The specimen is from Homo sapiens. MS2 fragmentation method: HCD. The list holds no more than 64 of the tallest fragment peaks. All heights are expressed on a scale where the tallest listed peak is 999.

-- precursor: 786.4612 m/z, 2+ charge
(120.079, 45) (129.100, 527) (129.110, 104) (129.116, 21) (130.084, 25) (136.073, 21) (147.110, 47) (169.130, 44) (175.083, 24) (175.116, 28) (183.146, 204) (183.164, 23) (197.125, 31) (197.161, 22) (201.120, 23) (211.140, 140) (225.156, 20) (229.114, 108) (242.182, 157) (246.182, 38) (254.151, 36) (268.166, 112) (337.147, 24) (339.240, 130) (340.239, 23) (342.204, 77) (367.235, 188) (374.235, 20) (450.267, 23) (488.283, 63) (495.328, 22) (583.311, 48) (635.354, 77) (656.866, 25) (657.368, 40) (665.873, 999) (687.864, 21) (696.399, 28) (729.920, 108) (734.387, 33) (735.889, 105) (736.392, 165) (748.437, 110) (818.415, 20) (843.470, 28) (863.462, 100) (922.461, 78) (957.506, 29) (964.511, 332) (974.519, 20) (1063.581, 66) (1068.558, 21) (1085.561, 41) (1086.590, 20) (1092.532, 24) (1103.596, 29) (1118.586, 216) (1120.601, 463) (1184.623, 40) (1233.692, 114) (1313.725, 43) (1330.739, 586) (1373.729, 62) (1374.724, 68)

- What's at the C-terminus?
  K, that is, lysine.

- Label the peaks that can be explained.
  246.182 y2+ +VK; 488.283 y4+ +NQ; 635.354 y5+ +F; 748.437 y6+ +L; 863.462 y7+ +D; 964.511 y8+ +T; 1063.581 y9+ +V; 1120.601 y10+ +G; 1233.692 y11+ +L; 1330.739 y12+ +P; 665.873 y12++; 729.920 y13++ +K; 339.240 b3+ +LKP; 656.866 y12-H2O++; 268.166 int PLG; 367.235 int PLGV; 583.311 int PLGVTD; 657.368 y12-H2O++ 13C

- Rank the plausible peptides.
  1) LKPLGVTDLFNQVK [secure]

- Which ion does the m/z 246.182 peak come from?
  mz=246.182; ion=y2+; description=the last 2 residues (VK), charge 1+

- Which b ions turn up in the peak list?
  b3.